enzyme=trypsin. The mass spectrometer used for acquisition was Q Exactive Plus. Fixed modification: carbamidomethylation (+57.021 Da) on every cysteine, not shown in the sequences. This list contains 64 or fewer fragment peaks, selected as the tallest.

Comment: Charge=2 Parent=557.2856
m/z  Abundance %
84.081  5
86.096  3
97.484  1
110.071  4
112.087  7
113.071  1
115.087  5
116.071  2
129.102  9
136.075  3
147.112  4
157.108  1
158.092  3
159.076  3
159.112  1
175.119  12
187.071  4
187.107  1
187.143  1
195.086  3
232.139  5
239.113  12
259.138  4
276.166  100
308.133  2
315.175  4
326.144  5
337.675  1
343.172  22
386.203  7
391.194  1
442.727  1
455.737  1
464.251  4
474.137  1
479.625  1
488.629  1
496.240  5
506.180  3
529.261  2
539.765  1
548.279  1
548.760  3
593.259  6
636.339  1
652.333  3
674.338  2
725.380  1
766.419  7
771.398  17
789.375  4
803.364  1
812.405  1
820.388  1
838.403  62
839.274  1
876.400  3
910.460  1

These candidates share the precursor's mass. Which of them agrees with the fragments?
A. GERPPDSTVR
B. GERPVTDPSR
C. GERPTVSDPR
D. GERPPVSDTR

Best fit: D

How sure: confident, 99%
Peaks accounted for: 112.087 immonium R-17, 157.108 y1-18, 158.092 y1-17, 159.076 a2, 159.112 internal-VS-28, 175.119 y1, 187.071 b2, 187.107 internal-VS, 259.138 y2-17, 276.166 y2, 315.175 a3, 326.144 b3-17, 337.675 y6^2, 343.172 b3, 386.203 y7^2, 391.194 y3, 455.737 y8-17^2, 464.251 y8^2, 496.240 internal-PPVSD, 548.279 prec-18^2, 636.339 b6, 674.338 y6, 771.398 y7, 820.388 b8-18, 838.403 b8